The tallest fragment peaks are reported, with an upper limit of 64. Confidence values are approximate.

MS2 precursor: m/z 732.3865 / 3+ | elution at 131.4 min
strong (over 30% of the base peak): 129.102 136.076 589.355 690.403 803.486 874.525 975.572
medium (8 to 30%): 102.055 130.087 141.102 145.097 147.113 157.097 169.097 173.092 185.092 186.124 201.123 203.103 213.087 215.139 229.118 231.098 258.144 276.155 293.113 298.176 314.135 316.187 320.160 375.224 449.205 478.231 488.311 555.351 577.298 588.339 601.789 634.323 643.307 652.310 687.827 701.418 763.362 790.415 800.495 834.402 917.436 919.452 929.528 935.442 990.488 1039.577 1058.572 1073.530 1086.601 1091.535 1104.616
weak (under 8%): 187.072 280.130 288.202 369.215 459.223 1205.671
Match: GVYEK(cam)VGEATETALTTLVEK
Probability correct: 0.65
Also possible: other, 0.35
Measured neutral mass: 2194.138 Da
Peak annotations:
mz,ion
147.113,y1
276.155,y2
375.224,y3
488.311,y4
589.355,y5
690.403,y6
803.486,y7
874.525,y8
975.572,y9
1104.616,y10
1205.671,y11
157.097,b2
320.160,b3
449.205,b4
634.323,b5
790.415,b7
919.452,b8
990.488,b9
1091.535,b10
130.087,y1-17
258.144,y2-18
1086.601,y10-18
1073.530,b10-18
601.789,b11-18^2
652.310,b12-18^2
687.827,b13-18^2
129.102,a2
145.097,int AT-28
173.092,int AT
185.092,int TT-18
187.072,int GE
201.123,int VE-28
203.103,int TT
213.087,int TE-18
215.139,int LT
229.118,int VE
231.098,int TE
293.113,int YE
298.176,int LTT-18
316.187,int LTT
478.231,int YEK(cam)
577.298,int VYEK(cam)
102.055,E immonium
136.076,Y immonium

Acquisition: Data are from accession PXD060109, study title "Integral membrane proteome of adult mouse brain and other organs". Species sampled: Mus musculus. The sample: genotype: wild type; material: skeletal muscle; extract: integral membrane fraction (carbonate-extracted); time: adult. Enzymatic digestion was performed using trypsin.